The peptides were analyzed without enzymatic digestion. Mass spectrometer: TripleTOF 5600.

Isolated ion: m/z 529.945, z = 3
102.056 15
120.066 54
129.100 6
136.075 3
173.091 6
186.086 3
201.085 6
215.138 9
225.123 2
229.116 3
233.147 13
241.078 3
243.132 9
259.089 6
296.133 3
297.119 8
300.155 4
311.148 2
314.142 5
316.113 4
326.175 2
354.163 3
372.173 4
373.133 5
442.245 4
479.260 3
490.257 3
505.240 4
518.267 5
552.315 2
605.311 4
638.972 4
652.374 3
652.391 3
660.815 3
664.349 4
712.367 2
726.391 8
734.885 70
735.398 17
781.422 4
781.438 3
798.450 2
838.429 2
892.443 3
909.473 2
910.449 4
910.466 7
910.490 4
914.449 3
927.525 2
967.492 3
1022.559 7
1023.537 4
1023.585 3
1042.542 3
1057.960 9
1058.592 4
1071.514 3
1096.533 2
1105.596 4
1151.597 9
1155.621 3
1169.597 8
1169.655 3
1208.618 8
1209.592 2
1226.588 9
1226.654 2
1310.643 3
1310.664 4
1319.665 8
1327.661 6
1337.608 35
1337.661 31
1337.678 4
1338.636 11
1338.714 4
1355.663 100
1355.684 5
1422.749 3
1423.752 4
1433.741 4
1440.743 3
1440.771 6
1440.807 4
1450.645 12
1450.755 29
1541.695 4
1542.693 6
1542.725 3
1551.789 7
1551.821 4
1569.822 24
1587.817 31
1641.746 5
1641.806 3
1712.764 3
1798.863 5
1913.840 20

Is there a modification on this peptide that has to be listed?
None.

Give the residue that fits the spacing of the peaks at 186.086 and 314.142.
Here the gap is 128.056, a match for glutamine (Q) with its residue mass of 128.059.

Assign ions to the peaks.
734.885 is b13 2+ | 120.066 is y1 | 1587.817 is prec | 1450.755 is b13-H2O | 735.398 is b13 2+ 13C | 102.056 is y1-H2O | 233.147 is y2 | 1338.636 is b12-NH3 | 215.138 is y2-H2O | 1151.597 is b10-H2O | 297.119 is b3-NH3 | 1169.597 is b10 | 726.391 is b13-NH3 2+ | 1208.618 is b11-H2O | 1022.559 is b9-H2O | 910.466 is b8-NH3 | 314.142 is b3 | 1355.684 is b12 | 316.113 is internal-EGE | 300.155 is internal-LEG | 605.311 is b11-NH3 2+ | 442.245 is b4 | 372.173 is internal-EEL | 1023.537 is b9-NH3 | 1337.678 is b12-H2O | 781.422 is b7-NH3 | 186.086 is b2 | 354.163 is internal-EEL-H2O | 652.374 is b6-NH3 | 296.133 is b3-H2O | 1226.654 is b11 | 552.315 is b5-H2O | 798.450 is b7 | 909.473 is b8-H2O | 1209.592 is b11-NH3 | 927.525 is b8

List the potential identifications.
1) QGQKKVEELEGEIT, 99%

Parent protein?
Bone marrow stromal antigen 2 (BST2, Q10589), residues 108 to 121.

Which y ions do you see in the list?
y1 and y2.